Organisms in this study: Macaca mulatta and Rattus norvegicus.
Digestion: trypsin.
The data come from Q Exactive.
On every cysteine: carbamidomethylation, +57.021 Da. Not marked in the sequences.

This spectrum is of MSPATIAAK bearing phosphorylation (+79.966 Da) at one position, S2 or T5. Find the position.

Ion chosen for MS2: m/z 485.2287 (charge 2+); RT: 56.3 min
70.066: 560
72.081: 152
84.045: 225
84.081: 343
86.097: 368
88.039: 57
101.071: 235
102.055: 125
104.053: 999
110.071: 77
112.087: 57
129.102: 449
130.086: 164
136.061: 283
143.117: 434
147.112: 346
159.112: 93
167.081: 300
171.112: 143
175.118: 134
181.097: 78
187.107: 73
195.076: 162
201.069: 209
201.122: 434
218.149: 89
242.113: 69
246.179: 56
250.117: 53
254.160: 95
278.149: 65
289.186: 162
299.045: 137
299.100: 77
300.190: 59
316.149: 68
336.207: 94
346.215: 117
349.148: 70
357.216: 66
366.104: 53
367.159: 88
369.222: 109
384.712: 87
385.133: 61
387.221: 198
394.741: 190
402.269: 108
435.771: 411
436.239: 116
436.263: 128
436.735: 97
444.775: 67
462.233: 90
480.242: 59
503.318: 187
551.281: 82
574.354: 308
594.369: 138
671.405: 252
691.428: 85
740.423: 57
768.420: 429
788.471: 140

The assignment to S2 agrees with y5 at 503.318, y6 at 574.354 and y7 at 671.405, while the assignment to T5 does not. S2 is the modified position, so the peptide reads MS(ph)PATIAAK.

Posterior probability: 99%
Assignments: 70.066 [imm(P)]; 84.081 [imm(K-NH3)]; 86.097 [imm(L/I)]; 104.053 [imm(M)]; 129.102 [y1-H2O]; 130.086 [y1-NH3]; 147.112 [y1]; 201.069 [b2-H3PO4]; 201.122 [y2-NH3]; 218.149 [y2]; 289.186 [y3]; 299.045 [b2]; 336.207 [y7++]; 402.269 [y4]; 436.239 [precursor-H3PO4++]; 503.318 [y5]; 574.354 [y6]; 671.405 [y7]; 740.423 [y8-H3PO4]